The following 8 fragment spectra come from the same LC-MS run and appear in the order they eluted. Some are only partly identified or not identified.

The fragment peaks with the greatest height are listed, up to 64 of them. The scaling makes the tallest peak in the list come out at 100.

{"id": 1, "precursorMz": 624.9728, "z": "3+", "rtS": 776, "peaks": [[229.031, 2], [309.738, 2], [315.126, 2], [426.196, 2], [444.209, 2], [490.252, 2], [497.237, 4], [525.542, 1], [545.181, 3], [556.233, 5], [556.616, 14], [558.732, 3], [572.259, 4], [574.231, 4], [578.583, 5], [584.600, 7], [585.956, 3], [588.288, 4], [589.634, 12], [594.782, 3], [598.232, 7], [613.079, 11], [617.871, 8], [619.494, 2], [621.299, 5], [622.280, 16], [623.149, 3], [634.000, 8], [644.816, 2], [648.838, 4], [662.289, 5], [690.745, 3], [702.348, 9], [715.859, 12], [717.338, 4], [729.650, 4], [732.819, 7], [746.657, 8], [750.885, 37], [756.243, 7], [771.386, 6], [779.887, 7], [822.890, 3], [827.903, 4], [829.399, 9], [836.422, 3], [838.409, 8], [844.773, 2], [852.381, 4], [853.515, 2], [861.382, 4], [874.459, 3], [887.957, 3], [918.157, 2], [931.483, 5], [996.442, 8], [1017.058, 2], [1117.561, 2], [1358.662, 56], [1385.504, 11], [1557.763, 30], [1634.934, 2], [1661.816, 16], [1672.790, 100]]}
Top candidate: SLDGAAAVDSADRSPRPTS
Match confidence: possible
Labelled peaks:
y17 1672.790
y13 1358.662
y16 1557.763
b6-H2O 497.237
y17-H2O++ 827.903
y11++ 594.782
b5 444.209
b5-H2O 426.196

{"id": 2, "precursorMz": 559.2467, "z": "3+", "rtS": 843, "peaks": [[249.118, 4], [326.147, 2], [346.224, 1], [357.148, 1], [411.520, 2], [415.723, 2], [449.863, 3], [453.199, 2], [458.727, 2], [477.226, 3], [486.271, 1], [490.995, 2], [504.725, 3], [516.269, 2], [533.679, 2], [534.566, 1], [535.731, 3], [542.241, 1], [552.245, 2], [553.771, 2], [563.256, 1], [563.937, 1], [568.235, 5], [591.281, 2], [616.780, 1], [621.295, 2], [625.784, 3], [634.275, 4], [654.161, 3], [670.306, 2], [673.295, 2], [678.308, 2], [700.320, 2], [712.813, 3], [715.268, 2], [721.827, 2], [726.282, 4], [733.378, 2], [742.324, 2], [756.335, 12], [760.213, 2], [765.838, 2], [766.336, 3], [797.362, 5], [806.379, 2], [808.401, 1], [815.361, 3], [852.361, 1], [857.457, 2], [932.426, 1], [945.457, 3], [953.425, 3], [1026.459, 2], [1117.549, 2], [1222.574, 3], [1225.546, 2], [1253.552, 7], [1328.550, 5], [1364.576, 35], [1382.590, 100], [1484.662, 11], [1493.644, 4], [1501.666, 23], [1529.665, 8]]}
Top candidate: EFDGKTHPGGPGSDFAG
Match confidence: possible
Labelled peaks:
b14 1382.590
b14-H2O 1364.576
a15 1501.666
b15-H2O++ 756.335
b15 1529.665
b7-H2O 797.362
b10-H2O++ 504.725
b7 815.361
b10 1026.459
b6 678.308
y15++ 700.320

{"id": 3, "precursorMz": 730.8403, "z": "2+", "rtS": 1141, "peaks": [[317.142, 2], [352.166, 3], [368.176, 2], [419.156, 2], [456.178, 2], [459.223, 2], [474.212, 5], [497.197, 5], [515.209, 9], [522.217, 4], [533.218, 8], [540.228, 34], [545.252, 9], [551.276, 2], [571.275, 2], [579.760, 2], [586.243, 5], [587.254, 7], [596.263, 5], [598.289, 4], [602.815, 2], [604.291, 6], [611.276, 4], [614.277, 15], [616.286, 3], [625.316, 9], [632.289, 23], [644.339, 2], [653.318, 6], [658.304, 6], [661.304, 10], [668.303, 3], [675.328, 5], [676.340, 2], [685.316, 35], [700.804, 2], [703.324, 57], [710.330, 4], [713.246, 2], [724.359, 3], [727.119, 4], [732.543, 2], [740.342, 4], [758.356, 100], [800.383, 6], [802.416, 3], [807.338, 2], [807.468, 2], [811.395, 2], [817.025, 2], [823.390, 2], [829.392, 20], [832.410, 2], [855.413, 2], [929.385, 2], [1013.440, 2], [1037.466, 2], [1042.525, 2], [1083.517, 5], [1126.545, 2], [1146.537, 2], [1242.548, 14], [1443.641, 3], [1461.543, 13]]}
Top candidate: SAASSEVAPPETDIS
Match confidence: probable
Theoretical neutral mass: 1459.6678 Da
Labelled peaks:
y7 758.356
b8 703.324
b8-H2O 685.316
int. PPETD 540.228
b7 632.289
y8 829.392
b7-H2O 614.277
b13 1242.548
y6 661.304
b6-H2O 515.209
b6 533.218
a7 604.291
b9 800.383
int. PPETDI 653.318
a8 675.328
y7-H2O 740.342
b4 317.142

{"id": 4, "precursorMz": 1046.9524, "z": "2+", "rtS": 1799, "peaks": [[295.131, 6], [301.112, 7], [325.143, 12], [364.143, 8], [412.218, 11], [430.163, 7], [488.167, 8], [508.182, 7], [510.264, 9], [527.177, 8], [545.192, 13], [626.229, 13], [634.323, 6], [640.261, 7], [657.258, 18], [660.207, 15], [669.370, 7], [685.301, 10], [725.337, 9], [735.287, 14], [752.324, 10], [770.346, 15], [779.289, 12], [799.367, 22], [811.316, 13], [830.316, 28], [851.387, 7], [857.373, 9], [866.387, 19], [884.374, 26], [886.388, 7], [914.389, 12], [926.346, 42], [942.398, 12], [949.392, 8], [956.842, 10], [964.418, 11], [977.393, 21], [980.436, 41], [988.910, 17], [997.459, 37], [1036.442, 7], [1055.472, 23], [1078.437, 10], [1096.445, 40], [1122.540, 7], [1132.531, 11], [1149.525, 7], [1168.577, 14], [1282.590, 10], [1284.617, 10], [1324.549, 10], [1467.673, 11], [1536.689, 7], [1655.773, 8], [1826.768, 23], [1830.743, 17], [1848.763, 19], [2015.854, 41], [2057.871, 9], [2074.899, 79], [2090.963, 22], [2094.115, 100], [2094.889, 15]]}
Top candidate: NLPSDNQDLGLDGQEDDFT
Match confidence: probable
Theoretical neutral mass: 2091.8869 Da
Labelled peaks:
y8 926.346
b9-NH3 980.436
y10 1096.445
b9 997.459
b8 884.374
b17 1826.768
y7 811.316
y5 626.229
b14 1467.673
b4 412.218
b7-NH3 752.324
b12 1282.590
y12 1324.549
y10-H2O 1078.437
int. DGQ 301.112

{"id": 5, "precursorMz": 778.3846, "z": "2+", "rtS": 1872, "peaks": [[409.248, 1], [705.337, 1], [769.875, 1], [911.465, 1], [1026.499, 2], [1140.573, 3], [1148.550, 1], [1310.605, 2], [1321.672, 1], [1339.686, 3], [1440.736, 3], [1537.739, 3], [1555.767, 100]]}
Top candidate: DTSLLDKMQDYVK
Match confidence: probable
Theoretical neutral mass: 1554.7600 Da
Labelled peaks:
prec 1555.767
y11 1339.686
y12 1440.736
y8 1026.499
b11 1310.605
y3 409.248
prec-NH3++ 769.875
b12++ 705.337
y11-H2O 1321.672
y7 911.465

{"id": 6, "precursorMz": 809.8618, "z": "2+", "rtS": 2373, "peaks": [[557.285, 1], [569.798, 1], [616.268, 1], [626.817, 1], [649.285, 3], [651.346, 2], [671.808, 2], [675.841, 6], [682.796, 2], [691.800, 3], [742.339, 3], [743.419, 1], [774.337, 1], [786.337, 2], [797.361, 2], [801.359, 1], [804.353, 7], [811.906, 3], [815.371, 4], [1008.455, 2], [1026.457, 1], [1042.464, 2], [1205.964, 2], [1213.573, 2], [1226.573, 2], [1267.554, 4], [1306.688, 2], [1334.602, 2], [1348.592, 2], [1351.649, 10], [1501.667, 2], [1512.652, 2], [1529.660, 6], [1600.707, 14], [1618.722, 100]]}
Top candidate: EFDGKTHPGGPGSDFA
Match confidence: probable
Theoretical neutral mass: 1617.7059 Da
Labelled peaks:
prec 1618.722
y9 804.353
b15 1529.660
b7 815.371
b13 1267.554
b14++ 691.800
b15-NH3 1512.652
y14++ 671.808
y9-H2O 786.337
b10-H2O 1008.455
a15 1501.667
y11 1042.464
b14-H2O++ 682.796
b7-H2O 797.361
prec-NH3++ 801.359
b10 1026.457

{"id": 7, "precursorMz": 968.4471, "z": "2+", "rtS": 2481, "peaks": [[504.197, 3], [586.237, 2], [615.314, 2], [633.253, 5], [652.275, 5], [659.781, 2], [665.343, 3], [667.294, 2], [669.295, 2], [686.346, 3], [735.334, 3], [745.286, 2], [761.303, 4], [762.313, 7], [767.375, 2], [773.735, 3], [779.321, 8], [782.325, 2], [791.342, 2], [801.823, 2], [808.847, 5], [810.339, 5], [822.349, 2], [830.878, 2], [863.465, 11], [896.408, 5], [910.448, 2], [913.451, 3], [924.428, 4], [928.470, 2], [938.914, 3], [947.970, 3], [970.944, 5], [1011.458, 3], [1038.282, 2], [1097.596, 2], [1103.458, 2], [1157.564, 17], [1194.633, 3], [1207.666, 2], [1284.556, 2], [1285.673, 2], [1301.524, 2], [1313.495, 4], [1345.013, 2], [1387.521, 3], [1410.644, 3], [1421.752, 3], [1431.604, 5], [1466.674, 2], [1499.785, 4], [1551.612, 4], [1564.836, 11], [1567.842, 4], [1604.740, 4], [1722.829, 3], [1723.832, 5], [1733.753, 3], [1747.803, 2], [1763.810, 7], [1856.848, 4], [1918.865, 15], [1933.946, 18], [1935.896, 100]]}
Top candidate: TTADDFQPFFNEKTFGA
Match confidence: likely
Labelled peaks:
y10 1157.564
b7 779.321
b6-H2O 633.253
y8-NH3 896.408
b7-H2O 761.303
y15 1733.753
b5 504.197
y8 913.451
b11 1284.556

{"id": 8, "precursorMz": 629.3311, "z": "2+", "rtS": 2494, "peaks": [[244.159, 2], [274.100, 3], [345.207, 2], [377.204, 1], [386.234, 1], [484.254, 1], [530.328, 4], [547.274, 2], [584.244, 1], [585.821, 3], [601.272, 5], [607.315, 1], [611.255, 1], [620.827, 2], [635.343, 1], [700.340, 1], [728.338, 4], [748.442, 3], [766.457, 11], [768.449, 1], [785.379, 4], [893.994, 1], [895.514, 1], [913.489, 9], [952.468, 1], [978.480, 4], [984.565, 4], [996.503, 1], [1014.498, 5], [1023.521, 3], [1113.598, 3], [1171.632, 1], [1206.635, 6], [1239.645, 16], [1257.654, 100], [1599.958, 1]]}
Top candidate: SGEAFHVGKTPK
Match confidence: confident
Theoretical neutral mass: 1256.6513 Da
Labelled peaks:
prec 1257.654
y7 766.457
b10 1014.498
b7 728.338
y5 530.328
y9 984.565
b3 274.100
y11++ 585.821
y10 1113.598
y7-H2O 748.442
y3 345.207
prec-NH3++ 620.827
b11-H2O++ 547.274
b6-H2O 611.255
a7 700.340
y8-H2O 895.514
b10-H2O 996.503

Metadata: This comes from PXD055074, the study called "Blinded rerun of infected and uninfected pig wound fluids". The sample was prepared from Sus scrofa domesticus. Wound fluid from dressings; 500 µg protein in 6 M urea/RapiGest, 30 kDa filtrate kept as peptidome, C18 spin column cleanup; Evosep One, 15 cm C18, 30 samples/day, timsTOF HT DDA-PASEF. Recorded for this sample: material: wound fluid from dressing; time: 24 hours post infection (day 1); extract: endogenous peptides (30 kDa filtrate). The protease used was trypsin. Spectra were acquired on timsTOF HT.